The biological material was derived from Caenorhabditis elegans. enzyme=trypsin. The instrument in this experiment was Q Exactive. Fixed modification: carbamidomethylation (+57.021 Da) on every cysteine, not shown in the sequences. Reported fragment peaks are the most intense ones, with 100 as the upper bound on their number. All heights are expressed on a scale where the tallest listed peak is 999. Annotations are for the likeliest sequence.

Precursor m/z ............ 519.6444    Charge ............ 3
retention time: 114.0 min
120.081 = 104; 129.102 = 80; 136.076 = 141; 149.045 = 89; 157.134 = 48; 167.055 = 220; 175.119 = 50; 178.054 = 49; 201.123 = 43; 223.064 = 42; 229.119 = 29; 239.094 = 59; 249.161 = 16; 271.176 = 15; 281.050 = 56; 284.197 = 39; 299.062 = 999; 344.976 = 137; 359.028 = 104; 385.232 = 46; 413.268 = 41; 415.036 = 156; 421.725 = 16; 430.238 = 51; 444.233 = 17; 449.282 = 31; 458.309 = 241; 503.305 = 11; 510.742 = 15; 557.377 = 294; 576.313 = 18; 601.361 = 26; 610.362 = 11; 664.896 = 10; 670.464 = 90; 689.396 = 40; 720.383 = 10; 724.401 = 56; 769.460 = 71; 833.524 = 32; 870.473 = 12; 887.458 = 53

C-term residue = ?
R = arginine.

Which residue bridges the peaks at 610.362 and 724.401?
For a gap of 114.039, the match is asparagine (N), with residue mass 114.043.

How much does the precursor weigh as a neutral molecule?
Evaluating 3 × (m/z − 1.00728) gives 1555.911 Da.

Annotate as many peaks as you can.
{"136.076": "imm. Y", "175.119": "y1", "201.123": "a2", "229.119": "b2", "271.176": "y2-17", "284.197": "int(GII)", "444.233": "b8^2+", "458.309": "y4", "557.377": "y5", "610.362": "b6", "664.896": "y12^2+", "670.464": "y6", "724.401": "b7", "833.524": "y7", "887.458": "b8"}

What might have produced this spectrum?
VEKGPVNYLVGIIR (prob. 99%)

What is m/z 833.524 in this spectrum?
m/z: 833.524 | Ion: y7 | Description: the last 7 residues (YLVGIIR), charge 1+